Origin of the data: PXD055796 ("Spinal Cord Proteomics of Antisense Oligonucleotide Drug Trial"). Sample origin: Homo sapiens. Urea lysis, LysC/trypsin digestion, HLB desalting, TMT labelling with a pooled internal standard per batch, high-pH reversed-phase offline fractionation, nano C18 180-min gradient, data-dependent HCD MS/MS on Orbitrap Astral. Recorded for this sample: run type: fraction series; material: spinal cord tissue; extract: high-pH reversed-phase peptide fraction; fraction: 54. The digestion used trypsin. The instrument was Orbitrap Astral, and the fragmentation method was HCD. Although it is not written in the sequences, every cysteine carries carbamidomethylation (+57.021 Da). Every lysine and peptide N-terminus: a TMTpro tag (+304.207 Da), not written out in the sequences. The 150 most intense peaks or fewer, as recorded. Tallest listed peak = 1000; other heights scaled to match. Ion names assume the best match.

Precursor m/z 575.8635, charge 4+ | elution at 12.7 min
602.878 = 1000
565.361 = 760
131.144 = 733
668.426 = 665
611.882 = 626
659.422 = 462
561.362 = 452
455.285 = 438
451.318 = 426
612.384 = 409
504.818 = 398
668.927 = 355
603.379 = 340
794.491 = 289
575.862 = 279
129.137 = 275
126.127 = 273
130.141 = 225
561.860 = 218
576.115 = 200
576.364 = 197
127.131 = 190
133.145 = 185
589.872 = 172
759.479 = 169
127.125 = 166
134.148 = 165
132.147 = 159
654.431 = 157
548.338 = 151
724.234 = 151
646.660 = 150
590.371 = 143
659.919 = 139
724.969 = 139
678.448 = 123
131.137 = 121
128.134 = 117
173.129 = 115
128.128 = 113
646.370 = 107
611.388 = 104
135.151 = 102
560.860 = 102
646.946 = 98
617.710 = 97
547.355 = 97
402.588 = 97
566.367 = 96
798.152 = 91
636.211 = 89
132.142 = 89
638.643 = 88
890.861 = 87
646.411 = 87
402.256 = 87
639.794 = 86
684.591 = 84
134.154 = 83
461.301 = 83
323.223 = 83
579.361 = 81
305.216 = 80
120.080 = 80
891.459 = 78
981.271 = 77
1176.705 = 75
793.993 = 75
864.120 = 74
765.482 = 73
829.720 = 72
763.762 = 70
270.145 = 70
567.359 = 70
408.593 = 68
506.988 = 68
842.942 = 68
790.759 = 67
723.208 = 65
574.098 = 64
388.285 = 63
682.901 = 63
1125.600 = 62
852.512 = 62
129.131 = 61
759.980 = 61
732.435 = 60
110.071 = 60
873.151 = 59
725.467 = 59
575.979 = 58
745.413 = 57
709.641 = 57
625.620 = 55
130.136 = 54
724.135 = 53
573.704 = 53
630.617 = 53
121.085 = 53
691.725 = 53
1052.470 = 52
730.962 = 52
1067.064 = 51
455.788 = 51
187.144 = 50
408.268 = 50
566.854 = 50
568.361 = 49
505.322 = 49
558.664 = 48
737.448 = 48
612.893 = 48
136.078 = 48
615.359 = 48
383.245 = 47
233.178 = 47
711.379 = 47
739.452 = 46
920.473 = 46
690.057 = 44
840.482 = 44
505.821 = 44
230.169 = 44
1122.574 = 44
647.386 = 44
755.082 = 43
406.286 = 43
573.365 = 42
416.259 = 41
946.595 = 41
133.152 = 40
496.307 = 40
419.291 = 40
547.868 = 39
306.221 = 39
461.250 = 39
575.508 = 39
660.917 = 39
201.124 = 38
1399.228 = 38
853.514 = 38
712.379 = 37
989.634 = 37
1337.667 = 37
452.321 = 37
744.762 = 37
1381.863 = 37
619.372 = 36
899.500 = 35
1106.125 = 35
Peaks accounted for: 451.32 [y1+], 565.36 [y2+], 678.45 [y3+], 765.48 [y4+], 383.25 [y4++], 852.51 [y5+], 455.29 [b3++], 504.82 [b4++], 561.36 [b5++], 611.88 [b6++], 668.43 [b7++], 724.97 [b8++], 547.36 [y2-H2O+], 548.34 [y2-NH3+], 496.31 [b4-NH3++], 602.88 [b6-H2O++], 659.42 [b7-H2O++], 759.48 [b9-H2O++], 575.86 [precursor++++], 173.13 [LS-CO internal], 201.12 [LS internal], 305.22 [cleaved tag], 126.13 [reporter], 127.13 [reporter], 127.13 [reporter], 128.13 [reporter], 128.13 [reporter], 129.13 [reporter], 129.14 [reporter], 130.14 [reporter], 130.14 [reporter], 131.14 [reporter], 131.14 [reporter], 132.14 [reporter], 132.15 [reporter], 133.15 [reporter], 133.15 [reporter], 134.15 [reporter], 134.15 [reporter], 135.15 [reporter], 306.22 [cleaved tag isotope], 452.32 [y1+ isotope], 455.79 [b3++ isotope], 505.32 [b4++ isotope], 505.82 [b4++ 2nd isotope], 561.86 [b5++ isotope], 566.37 [y2+ isotope], 576.12 [precursor++++ isotope], 576.36 [precursor++++ 2nd isotope], 603.38 [b6-H2O++ isotope], 612.38 [b6++ isotope], 659.92 [b7-H2O++ isotope], 668.93 [b7++ isotope], 725.47 [b8++ isotope], 759.98 [b9-H2O++ isotope], 853.51 [y5+ isotope]
Best match: KGDVLTLLSSINK (99%)
PTMs: only the fixed ones
Chemical formula: C85[13C]21H185N19[15N]6O29
Matched intensity: 66%
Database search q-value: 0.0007
Organism: Homo sapiens
Order not shown by the fragments: K1-D3